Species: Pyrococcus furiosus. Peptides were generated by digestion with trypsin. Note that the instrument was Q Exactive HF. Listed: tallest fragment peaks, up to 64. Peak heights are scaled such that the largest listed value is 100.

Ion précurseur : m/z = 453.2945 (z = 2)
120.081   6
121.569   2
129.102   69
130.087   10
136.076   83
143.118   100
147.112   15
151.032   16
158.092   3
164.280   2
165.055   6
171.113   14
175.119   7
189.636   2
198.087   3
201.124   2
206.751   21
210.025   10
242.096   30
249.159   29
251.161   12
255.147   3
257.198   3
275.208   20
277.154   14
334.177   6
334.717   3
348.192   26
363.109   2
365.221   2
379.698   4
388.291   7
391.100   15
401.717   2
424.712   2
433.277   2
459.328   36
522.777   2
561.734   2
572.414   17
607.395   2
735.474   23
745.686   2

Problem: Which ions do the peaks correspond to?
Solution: 147.112 [y1+], 275.208 [y2+], 388.291 [y3+], 459.328 [y4+], 572.414 [y5+], 735.474 [y6+], 171.113 [b2+], 334.177 [b3+], 129.102 [y1-H2O+], 130.087 [y1-NH3+], 257.198 [y2-H2O+], 143.118 [a2+], 249.159 [int. IY-CO], 277.154 [int. IY], 348.192 [int. YIA], 136.076 [imm. Y]

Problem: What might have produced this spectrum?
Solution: GIYIALKK
How sure: confident, 99%
Runners-up: none found

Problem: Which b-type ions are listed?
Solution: b2 and b3.